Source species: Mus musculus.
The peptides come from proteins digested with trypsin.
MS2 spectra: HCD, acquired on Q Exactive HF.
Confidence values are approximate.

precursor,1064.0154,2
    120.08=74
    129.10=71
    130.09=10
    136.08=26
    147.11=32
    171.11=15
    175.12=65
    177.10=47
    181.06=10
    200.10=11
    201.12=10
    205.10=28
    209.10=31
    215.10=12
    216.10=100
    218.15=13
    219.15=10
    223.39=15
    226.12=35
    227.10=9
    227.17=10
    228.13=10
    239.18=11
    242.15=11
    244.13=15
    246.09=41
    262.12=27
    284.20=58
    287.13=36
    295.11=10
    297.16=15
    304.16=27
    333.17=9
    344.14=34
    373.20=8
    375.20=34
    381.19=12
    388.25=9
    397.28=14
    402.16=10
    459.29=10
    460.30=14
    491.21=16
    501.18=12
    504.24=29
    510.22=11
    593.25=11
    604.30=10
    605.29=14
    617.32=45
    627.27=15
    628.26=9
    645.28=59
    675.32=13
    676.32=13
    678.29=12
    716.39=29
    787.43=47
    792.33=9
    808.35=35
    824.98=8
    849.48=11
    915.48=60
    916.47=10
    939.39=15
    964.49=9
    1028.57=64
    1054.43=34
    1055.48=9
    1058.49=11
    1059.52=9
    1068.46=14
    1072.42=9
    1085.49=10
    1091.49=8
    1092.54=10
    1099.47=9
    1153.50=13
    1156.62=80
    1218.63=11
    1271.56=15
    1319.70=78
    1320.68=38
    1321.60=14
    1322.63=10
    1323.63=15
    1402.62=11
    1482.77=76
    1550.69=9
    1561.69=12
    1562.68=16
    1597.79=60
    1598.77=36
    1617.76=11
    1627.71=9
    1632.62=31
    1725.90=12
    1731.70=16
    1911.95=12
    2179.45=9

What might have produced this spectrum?
SQADKDYYQLQAVLEAER
Conf.: 0.99
Not ruled out: none

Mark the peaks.
  136.08 immonium Y
  171.11 internal AV
  175.12 y1+
  200.10 internal QA
  216.10 b2+
  242.15 internal QL
  244.13 internal DK
  284.20 internal AVL
  287.13 b3+
  304.16 y2+
  375.20 y3+
  402.16 b4+
  504.24 y4+
  617.32 y5+
  627.27 b6-H2O+
  628.26 b6-NH3+
  645.28 b6+
  716.39 y6+
  787.43 y7+
  808.35 b7+
  915.48 y8+
  1028.57 y9+
  1099.47 b9+
  1156.62 y10+
  1319.70 y11+
  1482.77 y12+
  1597.79 y13+
  1725.90 y14+
  1911.95 y16+

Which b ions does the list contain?
b2, b3, b4, b6, b7 and b9.

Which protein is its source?
Rho-associated protein kinase 1 (Rock1, P70335), residues 597 to 614.

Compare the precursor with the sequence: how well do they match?
The calculated m/z is 1064.0213, so the error is -5.5 ppm.

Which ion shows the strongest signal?
m/z 216.10 is labelled b2+, which refers to the first 2 residues (SQ), charge 1+.